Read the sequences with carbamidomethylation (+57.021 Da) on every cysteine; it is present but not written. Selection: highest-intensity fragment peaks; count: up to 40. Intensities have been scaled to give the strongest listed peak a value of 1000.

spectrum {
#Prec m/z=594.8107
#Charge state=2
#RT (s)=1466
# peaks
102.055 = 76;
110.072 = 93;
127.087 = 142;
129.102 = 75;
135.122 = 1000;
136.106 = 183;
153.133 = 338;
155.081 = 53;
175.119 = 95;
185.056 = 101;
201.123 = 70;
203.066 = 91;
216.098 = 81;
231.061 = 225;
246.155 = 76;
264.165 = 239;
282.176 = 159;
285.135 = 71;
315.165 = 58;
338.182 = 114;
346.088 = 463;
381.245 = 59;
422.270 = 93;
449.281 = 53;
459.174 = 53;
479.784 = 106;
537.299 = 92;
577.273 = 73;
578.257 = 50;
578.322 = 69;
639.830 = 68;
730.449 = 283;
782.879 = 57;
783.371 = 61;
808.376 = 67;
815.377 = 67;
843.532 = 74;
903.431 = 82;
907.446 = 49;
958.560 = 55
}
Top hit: DDDLK(+6)SQVEK(+6) (0.99)
Modifications: a heavy SILAC label on K5 and a heavy SILAC label on K10
Formula: C36[13C]12H81N13O21
Calculated mass: 1187.6073 Da
Mass error: -0.3 ppm
Matched intensity: 75%
Protein: C-type lectin domain family 3 member A (Clec3a, Q9EPW4)
Location: 41-50
Taxon: Mus musculus
Order taken from the database: K5-Q7
Assignments: y1-H2O+ 135.122 | b3+ 346.088 | y1+ 153.133 | y6+ 730.449 | y2-H2O+ 264.165 | b2+ 231.061 | y1-NH3+ 136.106 | y2+ 282.176 | y8++ 479.784 | y7++ 422.270 | y9++ 537.299 | a2+ 203.066 | int SQ 216.098 | imm(E) 102.055 | y7+ 843.532 | y5-H2O+ 578.322 | b7+ 808.376 | y3+ 381.245 | int SQV 315.165 | y8+ 958.560 | int K(+6)SQV 449.281 | b4+ 459.174 | b8+ 907.446

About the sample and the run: Source species: Mus musculus. Experimental condition: treatment: pulsed SILAC heavy lysine diet. The digest was prepared with trypsin. Peptides were fragmented with HCD.